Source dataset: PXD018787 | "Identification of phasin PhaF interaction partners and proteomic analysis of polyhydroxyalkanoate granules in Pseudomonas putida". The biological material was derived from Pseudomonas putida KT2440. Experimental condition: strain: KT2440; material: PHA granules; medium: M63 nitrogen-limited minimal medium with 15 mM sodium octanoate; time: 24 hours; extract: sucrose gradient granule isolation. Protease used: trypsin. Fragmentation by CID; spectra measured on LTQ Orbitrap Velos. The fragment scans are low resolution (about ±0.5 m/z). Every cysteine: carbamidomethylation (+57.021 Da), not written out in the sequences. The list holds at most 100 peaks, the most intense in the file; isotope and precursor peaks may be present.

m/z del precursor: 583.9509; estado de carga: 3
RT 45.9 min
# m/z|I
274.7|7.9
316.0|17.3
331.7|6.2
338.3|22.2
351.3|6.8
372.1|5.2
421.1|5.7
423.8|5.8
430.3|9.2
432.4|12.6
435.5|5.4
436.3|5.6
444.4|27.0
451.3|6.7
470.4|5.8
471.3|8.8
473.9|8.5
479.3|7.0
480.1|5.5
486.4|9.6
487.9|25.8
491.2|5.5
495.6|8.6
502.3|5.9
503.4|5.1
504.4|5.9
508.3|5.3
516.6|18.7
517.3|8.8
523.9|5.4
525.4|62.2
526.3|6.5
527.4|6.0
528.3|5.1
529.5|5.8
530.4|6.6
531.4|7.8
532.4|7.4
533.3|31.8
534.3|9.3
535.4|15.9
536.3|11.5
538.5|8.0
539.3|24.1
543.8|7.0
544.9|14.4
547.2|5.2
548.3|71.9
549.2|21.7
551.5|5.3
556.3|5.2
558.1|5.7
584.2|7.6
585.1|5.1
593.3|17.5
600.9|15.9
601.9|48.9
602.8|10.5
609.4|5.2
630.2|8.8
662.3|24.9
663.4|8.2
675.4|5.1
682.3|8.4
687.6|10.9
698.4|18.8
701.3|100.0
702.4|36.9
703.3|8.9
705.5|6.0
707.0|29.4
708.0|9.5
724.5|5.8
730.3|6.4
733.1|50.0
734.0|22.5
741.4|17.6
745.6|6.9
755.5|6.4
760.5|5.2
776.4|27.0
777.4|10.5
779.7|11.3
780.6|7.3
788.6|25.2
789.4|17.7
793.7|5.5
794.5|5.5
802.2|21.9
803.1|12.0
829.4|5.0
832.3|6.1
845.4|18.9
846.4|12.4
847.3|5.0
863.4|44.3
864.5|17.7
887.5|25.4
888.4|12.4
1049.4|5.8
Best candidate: RFNDPAWSNNPLYR
Confidence in the match: very high, 99%
Modifications: none
Molecular formula: C79H112N24O22
Mass error: -4.2 ppm
Intensity explained: 50%
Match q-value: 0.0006
Protein match: Poly(3-hydroxyalkanoate) polymerase 1 (phaA, Q88D25)
Residues: 78-91
Precursor neutral mass: 1748.831 Da
Fragment ions:
338.3	y2
451.3	y3
548.3	y4
662.3	y5
776.4	y6
863.4	y7
432.4	y7(2+)
525.4	y8(2+)
609.4	y10(2+)
533.3	b4
701.3	b6
887.5	b7
444.4	b7(2+)
487.9	b8(2+)
544.9	b9(2+)
601.9	b10(2+)
707.0	b12(2+)
788.6	b13(2+) or y13-H2O(2+)
534.3	b4+i
549.2	y4+i
663.4	y5+i
702.4	b6+i
777.4	y6+i
864.5	y7+i
888.4	b7+i